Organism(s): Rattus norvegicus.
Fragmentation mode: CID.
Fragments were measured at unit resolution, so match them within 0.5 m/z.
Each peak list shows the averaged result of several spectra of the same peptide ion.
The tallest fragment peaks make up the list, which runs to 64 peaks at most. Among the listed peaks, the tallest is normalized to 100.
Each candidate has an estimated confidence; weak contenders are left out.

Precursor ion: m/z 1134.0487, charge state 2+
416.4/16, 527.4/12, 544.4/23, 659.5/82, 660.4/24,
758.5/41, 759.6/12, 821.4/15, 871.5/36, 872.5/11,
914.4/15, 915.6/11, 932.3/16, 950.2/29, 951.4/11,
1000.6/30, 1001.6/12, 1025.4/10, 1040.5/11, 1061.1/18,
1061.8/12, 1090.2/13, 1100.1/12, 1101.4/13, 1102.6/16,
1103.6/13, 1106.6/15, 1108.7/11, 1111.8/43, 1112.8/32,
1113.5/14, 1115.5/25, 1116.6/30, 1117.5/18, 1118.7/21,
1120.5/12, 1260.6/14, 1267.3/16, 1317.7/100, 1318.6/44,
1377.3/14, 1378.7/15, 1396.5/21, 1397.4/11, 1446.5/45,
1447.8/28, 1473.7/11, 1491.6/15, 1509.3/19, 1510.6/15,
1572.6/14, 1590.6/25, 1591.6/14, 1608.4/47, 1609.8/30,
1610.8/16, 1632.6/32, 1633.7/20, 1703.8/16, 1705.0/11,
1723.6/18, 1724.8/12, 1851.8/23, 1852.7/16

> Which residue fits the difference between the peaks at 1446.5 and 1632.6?
Delta = 186.1; match: tryptophan (W) (residue mass 186.1).

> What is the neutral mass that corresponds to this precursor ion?
Neutral mass: 2266.083 Da; formula: (m/z − 1.00728) × 2.

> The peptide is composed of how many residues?
20 amino acid residues.

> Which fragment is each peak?
416.4  y4
544.4  y5
758.5  y7
871.5  y8
1000.6  y9
1260.6  y11
1317.7  y12
1446.5  y13
1632.6  y14
1703.8  y15
821.4  b7
950.2  b8
1396.5  b12
1723.6  b15
1851.8  b16
932.3  b8-H2O
1120.5  b10-H2O
1491.6  b13-H2O
1590.6  b14-H2O
659.5  y6 or y12++
759.6  y7 isotope
872.5  y8 isotope
1001.6  y9 isotope
1318.6  y12 isotope
1397.4  b12 isotope
1591.6  b14-H2O isotope
1633.7  y14 isotope
1705.0  y15 isotope
1852.7  b16 isotope

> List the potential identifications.
STFLDAWEGMEELVDQGLVK
Assignment confidence: 99%

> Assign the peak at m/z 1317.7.
The peak at m/z 1317.7 is the ion y12, which here means the last 12 residues (GMEELVDQGLVK), charge 1+.